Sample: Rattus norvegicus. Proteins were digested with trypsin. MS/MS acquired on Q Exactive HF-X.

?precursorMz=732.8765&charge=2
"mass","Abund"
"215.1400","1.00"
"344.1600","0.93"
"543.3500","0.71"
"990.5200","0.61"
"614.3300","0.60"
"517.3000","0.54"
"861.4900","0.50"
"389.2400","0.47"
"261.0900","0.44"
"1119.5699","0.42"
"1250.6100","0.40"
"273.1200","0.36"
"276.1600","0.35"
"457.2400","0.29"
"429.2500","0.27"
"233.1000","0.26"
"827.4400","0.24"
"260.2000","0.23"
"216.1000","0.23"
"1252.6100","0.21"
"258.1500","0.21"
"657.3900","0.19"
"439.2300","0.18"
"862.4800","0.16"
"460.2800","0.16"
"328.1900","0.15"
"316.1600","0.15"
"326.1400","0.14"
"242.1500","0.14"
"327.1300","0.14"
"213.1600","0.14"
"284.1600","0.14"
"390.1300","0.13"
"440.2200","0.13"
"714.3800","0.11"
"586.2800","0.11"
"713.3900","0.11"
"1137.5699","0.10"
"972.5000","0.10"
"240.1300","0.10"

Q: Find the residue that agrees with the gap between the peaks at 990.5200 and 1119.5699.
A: Observed difference: 129.0499. Matching residue: glutamate (E). Residue mass: 129.0426.

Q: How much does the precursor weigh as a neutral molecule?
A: It comes to 1463.738 Da, via (m/z − 1.00728) × 2.

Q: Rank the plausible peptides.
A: TLMEEGFNPSVIK
Assignment confidence: 99%
Alternatives: none in contention

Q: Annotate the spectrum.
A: 215.1400 b2+ | 260.2000 y2+ | 284.1600 PSV internal | 543.3500 y5+ | 657.3900 y6+ | 861.4900 y8+ | 972.5000 y9-H2O+ | 990.5200 y9+ | 1119.5699 y10+ | 1250.6100 y11+

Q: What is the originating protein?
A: Long-chain fatty acid transport protein 2 (Slc27a2, P97524), residues 577 to 589 (not unique: other genes encoding it, 1).